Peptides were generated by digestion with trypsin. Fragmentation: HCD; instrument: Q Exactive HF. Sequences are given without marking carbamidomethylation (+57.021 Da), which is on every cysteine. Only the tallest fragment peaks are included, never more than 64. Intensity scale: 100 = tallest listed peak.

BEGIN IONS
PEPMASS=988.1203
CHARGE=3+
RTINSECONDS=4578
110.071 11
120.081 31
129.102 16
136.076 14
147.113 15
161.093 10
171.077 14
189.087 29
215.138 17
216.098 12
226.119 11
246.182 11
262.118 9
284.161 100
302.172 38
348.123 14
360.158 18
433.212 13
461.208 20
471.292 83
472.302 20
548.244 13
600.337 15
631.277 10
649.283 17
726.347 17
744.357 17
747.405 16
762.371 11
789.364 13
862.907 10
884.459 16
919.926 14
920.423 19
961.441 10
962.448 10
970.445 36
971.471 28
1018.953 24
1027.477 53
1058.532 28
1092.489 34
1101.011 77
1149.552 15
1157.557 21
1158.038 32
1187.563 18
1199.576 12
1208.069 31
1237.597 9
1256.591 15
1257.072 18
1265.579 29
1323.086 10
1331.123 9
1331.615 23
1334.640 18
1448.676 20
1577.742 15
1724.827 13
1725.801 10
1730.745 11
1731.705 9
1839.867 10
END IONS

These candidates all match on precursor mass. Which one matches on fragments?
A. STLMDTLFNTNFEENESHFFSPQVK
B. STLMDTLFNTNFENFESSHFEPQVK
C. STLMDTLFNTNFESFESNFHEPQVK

B (STLMDTLFNTNFENFESSHFEPQVK).

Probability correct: 99%
Marked peaks:
- 110.071: imm. H
- 120.081: imm. F
- 129.102: y1-H2O
- 147.113: y1
- 161.093: a2
- 171.077: b2-H2O
- 189.087: b2
- 215.138: int. TL
- 216.098: int. NT
- 226.119: int. PQ
- 246.182: y2
- 262.118: int. FN
- 284.161: b3-H2O
- 302.172: b3
- 348.123: int. MDT
- 360.158: int. LMD
- 433.212: b4
- 461.208: int. TLMD
- 471.292: y4
- 548.244: b5
- 600.337: y5
- 631.277: b6-H2O
- 649.283: b6
- 744.357: b7-H2O
- 747.405: y6
- 762.371: b7
- 789.364: y13²⁺
- 862.907: y14²⁺
- 884.459: y7
- 919.926: y15²⁺
- 920.423: y15²⁺ M+1
- 961.441: y16-H2O²⁺
- 970.445: y16²⁺
- 1018.953: y17-NH3²⁺
- 1027.477: y17²⁺
- 1058.532: y9
- 1092.489: y18-NH3²⁺
- 1101.011: y18²⁺
- 1157.557: y19²⁺
- 1187.563: y10
- 1199.576: y20-NH3²⁺
- 1208.069: y20²⁺
- 1256.591: y21-H2O²⁺
- 1257.072: y21-NH3²⁺
- 1265.579: y21²⁺
- 1331.123: y22²⁺
- 1331.615: y22²⁺ M+1
- 1334.640: y11
- 1448.676: y12
- 1577.742: y13